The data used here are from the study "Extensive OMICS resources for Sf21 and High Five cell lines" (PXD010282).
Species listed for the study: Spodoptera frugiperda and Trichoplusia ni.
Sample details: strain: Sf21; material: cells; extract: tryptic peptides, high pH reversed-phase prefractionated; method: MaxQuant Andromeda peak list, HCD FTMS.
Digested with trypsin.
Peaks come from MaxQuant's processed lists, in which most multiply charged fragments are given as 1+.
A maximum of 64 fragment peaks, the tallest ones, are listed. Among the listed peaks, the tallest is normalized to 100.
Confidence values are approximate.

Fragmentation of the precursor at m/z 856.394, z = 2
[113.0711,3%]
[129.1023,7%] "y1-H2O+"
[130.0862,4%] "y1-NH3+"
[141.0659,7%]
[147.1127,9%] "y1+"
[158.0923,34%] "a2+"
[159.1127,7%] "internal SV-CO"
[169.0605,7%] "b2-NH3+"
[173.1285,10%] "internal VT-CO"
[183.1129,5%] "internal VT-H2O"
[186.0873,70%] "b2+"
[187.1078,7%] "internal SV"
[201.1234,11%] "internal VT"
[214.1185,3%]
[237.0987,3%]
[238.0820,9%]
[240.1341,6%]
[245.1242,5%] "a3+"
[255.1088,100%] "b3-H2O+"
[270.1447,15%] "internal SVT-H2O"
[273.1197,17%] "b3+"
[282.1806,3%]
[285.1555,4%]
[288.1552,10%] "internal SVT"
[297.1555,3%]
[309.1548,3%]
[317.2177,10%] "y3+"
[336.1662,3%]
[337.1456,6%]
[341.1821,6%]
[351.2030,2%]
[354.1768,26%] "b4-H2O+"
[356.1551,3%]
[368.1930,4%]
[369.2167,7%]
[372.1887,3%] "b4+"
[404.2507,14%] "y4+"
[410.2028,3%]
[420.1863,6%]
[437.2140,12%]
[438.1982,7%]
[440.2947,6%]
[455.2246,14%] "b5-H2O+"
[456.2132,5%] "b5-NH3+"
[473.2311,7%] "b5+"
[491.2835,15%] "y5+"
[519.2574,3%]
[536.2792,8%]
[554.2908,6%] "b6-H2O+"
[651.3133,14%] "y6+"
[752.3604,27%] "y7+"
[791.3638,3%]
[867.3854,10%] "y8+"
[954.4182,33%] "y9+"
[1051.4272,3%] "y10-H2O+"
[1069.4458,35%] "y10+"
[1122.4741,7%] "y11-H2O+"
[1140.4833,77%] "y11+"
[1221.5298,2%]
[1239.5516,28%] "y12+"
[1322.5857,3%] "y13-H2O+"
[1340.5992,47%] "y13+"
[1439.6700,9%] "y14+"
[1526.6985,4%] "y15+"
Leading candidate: NASVTVADSDTC[Carbamidomethyl]SSGLK
Confidence: 99%
Modifications: carbamidomethylation on C12
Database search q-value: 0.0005
Protein match: Telomere-associated protein RIF1 (LOC118266703, A0A9R0D0H2)
Position in protein: 1652-1668
Neutral mass: 1710.773 Da
Residues the ladder does not order: N1-A2, G15-L16